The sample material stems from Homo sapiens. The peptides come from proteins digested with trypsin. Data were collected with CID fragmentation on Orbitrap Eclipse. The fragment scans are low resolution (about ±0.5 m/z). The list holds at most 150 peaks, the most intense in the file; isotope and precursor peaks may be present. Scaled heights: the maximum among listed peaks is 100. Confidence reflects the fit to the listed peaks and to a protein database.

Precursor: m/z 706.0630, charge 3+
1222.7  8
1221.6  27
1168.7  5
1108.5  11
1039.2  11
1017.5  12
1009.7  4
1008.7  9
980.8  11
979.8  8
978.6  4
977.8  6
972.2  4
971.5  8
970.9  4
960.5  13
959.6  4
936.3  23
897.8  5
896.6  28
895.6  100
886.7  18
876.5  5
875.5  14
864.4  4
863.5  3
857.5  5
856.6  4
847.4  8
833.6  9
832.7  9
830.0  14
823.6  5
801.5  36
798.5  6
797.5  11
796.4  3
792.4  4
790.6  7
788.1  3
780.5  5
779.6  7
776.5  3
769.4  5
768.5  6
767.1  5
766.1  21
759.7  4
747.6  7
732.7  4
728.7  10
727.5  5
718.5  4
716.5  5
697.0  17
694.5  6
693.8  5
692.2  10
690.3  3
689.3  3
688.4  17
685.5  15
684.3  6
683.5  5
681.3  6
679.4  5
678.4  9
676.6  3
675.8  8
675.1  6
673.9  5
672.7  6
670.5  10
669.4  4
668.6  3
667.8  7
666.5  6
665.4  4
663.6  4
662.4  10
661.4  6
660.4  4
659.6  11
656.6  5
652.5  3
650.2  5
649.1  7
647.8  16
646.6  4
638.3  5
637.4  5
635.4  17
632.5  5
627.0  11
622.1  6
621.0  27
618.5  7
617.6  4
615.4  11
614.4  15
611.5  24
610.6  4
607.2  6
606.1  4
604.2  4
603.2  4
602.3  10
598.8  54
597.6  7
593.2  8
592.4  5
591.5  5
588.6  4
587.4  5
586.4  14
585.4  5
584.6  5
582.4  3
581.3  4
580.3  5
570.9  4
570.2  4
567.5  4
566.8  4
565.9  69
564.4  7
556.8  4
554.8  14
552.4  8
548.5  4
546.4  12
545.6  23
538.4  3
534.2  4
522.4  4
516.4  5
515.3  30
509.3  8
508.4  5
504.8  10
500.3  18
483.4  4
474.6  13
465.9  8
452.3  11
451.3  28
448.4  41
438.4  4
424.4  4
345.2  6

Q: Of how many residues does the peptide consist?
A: 17 residues long.

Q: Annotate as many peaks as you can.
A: 345.2: y3 +VAR; 515.3: y5 +GI; 586.4: y6 +A; 685.5: y7 +V; 895.6: y9 +PI; 448.4: y9 2+; 1008.7: y10 +I; 504.8: y10 2+; 1168.7: y11 +C(cam); 635.4: y12 2+ +T; 718.5: b4; 847.4: b5 +E; 1108.5: b7 +TC(cam); 1221.6: b8 +I; 611.5: b8 2+; 766.1: b11 2+ +PIV; 801.5: b12 2+ +A; 830.0: b13 2+ +G; 886.7: b14 2+ +I; 936.3: b15 2+ +V; 971.5: b16 2+ +A; 602.3: b8-H2O 2+; 516.4: y5 iso1; 587.4: y6 iso1; 896.6: y9 iso1; 1009.7: y10 iso1; 1222.7: b8 iso1

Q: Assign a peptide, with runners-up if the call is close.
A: (tmtpro)-LGENETC(cam)IPIVAGIVAR (high)

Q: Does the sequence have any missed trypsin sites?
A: No missed sites.

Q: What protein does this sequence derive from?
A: Mitochondrial glutathione transporter SLC25A40 (SLC25A40, Q8TBP6), residues 136 to 152.

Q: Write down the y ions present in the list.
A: y3, y5, y6, y7, y9, y10, y11 and y12.